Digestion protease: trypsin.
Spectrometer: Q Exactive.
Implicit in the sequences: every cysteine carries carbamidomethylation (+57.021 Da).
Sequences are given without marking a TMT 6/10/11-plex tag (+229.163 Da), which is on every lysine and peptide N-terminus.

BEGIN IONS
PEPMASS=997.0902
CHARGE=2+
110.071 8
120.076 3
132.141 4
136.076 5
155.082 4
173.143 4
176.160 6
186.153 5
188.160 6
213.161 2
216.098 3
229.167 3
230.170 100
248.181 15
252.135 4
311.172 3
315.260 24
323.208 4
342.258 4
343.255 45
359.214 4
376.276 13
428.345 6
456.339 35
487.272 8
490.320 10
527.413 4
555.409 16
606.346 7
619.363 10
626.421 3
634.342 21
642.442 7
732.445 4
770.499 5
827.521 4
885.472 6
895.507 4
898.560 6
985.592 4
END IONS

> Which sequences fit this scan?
{"LLVSQGASIYIENK": 0.99}

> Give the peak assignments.
intact tag at 230.170, b1 at 343.255, b2 at 456.339, a1 at 315.260, b3 at 555.409, y1 at 376.276, y2 at 490.320, y3 at 619.363, b4 at 642.442, a2 at 428.345, b7 at 898.560, b5 at 770.499, imm. Y at 136.076, b6 at 827.521, y4 at 732.445, a3 at 527.413, y5 at 895.507, b8 at 985.592, int SQ at 216.098, int LV at 213.161

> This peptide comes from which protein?
26S proteasome non-ATPase regulatory subunit 10 (PSMD10, O75832), residues 190 to 203.

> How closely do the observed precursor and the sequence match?
theoretical_mz=997.0903; error=-0.1 ppm.

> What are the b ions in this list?
b1, b2, b3, b4, b5, b6, b7 and b8.